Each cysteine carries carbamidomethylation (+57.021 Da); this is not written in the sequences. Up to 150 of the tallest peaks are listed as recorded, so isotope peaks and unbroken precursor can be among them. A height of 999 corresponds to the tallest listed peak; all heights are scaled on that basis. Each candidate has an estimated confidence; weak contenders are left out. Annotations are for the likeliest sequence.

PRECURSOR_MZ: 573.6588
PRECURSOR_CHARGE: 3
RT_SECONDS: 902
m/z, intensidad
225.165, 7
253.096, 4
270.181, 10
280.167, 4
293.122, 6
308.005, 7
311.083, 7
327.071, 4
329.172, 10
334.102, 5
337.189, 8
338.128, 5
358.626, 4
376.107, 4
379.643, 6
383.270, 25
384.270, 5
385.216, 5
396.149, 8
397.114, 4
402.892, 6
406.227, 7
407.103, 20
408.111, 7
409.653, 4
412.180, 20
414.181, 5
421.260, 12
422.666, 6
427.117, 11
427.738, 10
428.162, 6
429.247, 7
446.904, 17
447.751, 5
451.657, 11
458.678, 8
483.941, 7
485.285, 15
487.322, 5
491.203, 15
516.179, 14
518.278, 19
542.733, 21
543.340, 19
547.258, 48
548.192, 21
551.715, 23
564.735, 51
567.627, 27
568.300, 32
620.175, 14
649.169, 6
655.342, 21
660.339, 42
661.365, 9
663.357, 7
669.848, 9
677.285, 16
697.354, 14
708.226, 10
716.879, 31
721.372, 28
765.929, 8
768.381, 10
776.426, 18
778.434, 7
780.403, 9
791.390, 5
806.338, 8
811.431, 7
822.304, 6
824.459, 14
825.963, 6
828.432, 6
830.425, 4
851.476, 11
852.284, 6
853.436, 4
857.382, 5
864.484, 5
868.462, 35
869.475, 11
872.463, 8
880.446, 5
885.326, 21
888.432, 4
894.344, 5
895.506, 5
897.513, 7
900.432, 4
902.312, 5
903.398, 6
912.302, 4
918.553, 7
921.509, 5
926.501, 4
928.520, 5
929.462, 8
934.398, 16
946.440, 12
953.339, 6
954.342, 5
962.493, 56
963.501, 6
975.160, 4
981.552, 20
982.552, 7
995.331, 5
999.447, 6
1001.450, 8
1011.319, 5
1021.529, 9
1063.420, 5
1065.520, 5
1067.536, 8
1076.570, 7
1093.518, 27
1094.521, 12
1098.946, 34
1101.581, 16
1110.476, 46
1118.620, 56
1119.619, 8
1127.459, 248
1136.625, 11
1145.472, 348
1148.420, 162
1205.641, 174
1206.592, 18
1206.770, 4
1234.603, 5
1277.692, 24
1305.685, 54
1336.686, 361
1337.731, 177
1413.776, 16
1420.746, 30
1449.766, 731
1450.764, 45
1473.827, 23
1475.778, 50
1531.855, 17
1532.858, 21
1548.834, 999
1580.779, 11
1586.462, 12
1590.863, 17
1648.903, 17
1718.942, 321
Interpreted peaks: 270.181 = b3, 383.270 = b4, 384.270 = b4 13C, 406.227 = y7^2, 429.247 = y4, 655.342 = y6, 660.339 = y12-NH3^2, 716.879 = y13-NH3^2, 765.929 = y14-H2O^2, 811.431 = y7, 824.459 = y15^2, 851.476 = b8, 868.462 = y8, 981.552 = y9, 982.552 = y9 13C, 1101.581 = y10-NH3, 1118.620 = y10, 1119.619 = y10 13C, 1205.641 = y11, 1336.686 = y12, 1449.766 = y13, 1450.764 = y13 13C, 1475.778 = b14, 1548.834 = y14, 1718.942 = p
Top candidate: AVVLMSHLGRPEGQPK (very likely)
Modifications: none
Elemental formula: C75H127N23O21S
Monoisotopic mass: 1717.9298 Da
Precursor error: +14.4 ppm
Intensity explained: 56%
Bonds covered: 12 of 15
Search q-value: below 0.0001
Protein: Phosphoglycerate kinase (AM587_10005329, W2GFK5)
Protein positions: 55-70
Protein's organism: Phytophthora nicotianae
Residues the ladder does not order: P11-E12, G13-Q14, P15-K16

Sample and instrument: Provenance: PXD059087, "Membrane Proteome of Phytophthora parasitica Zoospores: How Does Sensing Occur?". Organism(s): Phytophthora nicotianae. Sample conditions: material: zoospore flagella membrane fraction; time: zoospore stage; medium: V8 liquid medium, then 2% water agar for 7 days, zoospores released in water; extract: membrane-enriched (Mem-PER), SDS-PAGE gel band in-gel tryptic digest. Cleaved with trypsin. The experiment used timsTOF Pro as its mass spectrometer.